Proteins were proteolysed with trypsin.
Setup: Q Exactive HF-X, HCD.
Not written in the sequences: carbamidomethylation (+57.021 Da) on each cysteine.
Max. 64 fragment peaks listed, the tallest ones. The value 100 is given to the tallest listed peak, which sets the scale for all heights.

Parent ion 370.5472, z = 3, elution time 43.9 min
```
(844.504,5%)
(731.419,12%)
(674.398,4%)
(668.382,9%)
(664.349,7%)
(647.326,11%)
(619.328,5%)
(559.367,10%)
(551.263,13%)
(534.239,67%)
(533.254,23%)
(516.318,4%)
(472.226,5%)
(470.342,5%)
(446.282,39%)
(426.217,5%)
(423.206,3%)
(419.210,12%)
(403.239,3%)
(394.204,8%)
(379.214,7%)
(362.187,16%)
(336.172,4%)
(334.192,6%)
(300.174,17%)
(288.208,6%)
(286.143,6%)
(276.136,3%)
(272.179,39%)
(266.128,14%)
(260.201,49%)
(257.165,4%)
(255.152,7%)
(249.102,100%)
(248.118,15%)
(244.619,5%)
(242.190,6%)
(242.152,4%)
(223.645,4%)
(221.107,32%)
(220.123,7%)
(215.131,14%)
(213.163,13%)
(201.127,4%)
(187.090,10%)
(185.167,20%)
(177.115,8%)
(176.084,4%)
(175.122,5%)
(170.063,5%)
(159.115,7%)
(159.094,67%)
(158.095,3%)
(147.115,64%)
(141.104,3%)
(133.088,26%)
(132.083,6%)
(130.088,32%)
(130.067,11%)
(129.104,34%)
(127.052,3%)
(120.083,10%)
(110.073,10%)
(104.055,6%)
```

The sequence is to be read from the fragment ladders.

With a charge of 3+, the precursor at m/z 370.5472 amounts to 1108.620 Da as a neutral molecule.

y ions: C-terminus first, starting mass water plus a proton (19.018):
y1 147.115: +128.097 = K
y2 260.201: +113.086 = L/I
y3 446.282: +186.081 = W
y4 559.367: +113.085 = L/I
y5 674.398: +115.031 = D
y6 731.419: +57.021 = G
y7 844.504: +113.085 = L/I
Subtracting the last y ion from MH+: 265.12 = a gap that fits H + Q (order open)

b ions: N-terminus first, starting mass one proton (1.007):
b2 266.128: +265.121 = a gap that fits H + Q (order open)
b3 379.214: +113.086 = L/I
b5 551.263: +172.049 = a gap that fits D + G (order open)
b6 664.349: +113.086 = L/I
Remainder from the last b ion to MH+ minus water: 427.27 = a gap of unknown composition

Together the steps give <265.121>LGDLWLK, with each open stretch written as its mass. I and L are not distinguished.

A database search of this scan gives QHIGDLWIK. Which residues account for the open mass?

- QH: calculated 265.117, observed 265.121
Whole peptide: calculated 1108.603 Da, measured 1108.620.

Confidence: 0.99
Ions assigned: 249.102 b2-17 | 159.094 imm W | 534.239 b5-17 | 147.115 y1 | 260.201 y2 | 446.282 y3 | 272.179 int LW-28 | 129.104 y1-18 | 130.088 y1-17 | 533.254 b5-18 | 300.174 int LW | 362.187 b3-17 | 248.118 b2-18 | 215.131 y3-17^2 | 266.128 b2 | 551.263 b5 | 731.419 y6 | 419.210 b4-17 | 647.326 b6-17 | 110.073 imm H | 559.367 y4 | 664.349 b6 | 379.214 b3 | 286.143 int IGD | 242.190 y2-18 | 472.226 int GDLW | 844.504 y7 | 223.645 y3^2 | 674.398 y5 | 276.136 b5^2 | 423.206 int HIGD